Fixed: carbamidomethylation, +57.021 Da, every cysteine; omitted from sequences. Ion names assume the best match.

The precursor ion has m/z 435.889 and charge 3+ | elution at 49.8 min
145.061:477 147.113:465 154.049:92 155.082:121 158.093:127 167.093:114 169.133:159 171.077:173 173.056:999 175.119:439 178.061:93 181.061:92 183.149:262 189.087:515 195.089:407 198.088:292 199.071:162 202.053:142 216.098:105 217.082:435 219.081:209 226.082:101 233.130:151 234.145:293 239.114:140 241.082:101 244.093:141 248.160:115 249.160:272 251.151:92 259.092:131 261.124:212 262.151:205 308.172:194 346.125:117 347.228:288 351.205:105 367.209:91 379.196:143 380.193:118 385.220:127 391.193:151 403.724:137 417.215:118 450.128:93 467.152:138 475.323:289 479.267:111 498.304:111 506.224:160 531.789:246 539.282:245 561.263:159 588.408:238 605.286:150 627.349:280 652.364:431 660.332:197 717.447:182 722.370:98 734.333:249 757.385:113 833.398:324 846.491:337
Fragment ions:
147.113,y1
234.145,y2
347.228,y3
475.323,y4
588.408,y5
717.447,y6
846.491,y7
531.789,y9^2
173.056,b2
244.093,b3
479.267,y8-H2O^2
226.082,b3-H2O
145.061,a2
216.098,a3
346.125,internal-SEE
Likeliest peptide: DGASEEEIKLSK
Probability: 99%
Mods: none
Explained intensity: 32%
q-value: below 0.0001
Precursor neutral mass: 1304.645 Da
Order not fixed by the main ion series: D1-G2, S4-E5

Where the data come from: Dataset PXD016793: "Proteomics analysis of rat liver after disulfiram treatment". Source species: Rattus norvegicus. Experimental condition: strain: Sprague-Dawley; material: liver; treatment: none (standard diet alone); dose: 0 mg/kg body weight; medium: standard diet; time: 12 weeks. Peptides were produced with trypsin as the protease. MS/MS on Q Exactive, fragmentation by HCD.